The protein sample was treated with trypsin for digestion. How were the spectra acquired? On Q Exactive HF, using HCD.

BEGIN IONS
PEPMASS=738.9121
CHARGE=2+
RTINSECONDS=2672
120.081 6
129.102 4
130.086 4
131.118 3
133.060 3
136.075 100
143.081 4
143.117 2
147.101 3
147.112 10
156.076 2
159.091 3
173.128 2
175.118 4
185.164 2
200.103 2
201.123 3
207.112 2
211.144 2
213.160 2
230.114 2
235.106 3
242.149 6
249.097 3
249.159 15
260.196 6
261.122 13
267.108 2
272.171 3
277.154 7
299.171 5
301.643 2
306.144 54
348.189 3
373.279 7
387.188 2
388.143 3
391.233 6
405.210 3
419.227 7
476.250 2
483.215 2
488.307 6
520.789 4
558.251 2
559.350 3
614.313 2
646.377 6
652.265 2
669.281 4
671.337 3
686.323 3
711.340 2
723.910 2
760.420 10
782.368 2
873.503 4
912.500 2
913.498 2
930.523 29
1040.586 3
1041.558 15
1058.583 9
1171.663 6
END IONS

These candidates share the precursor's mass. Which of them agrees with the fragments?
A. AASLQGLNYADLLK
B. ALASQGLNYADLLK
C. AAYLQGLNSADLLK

Option C. Matched fragment ions of the b and y series: 7 for A, 5 for B and 13 for C.

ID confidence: fairly confident
Fragment annotation: {"129.102": "y1-18", "130.086": "y1-17", "136.075": "immonium Y", "143.081": "b2", "147.112": "y1", "207.112": "internal AY-28", "235.106": "internal AY", "242.149": "internal LQ", "249.159": "internal YL-28", "260.196": "y2", "277.154": "internal YL", "299.171": "internal LQG", "306.144": "b3", "348.189": "internal AYL", "373.279": "y3", "387.188": "internal SADL", "388.143": "internal NSAD", "391.233": "a4", "405.210": "internal YLQ", "419.227": "b4", "476.250": "internal AYLQ", "488.307": "y4", "520.789": "y10-18^2+", "646.377": "y6", "760.420": "y7", "873.503": "y8", "913.498": "y9-17", "930.523": "y9", "1041.558": "y10-17", "1058.583": "y10", "1171.663": "y11"}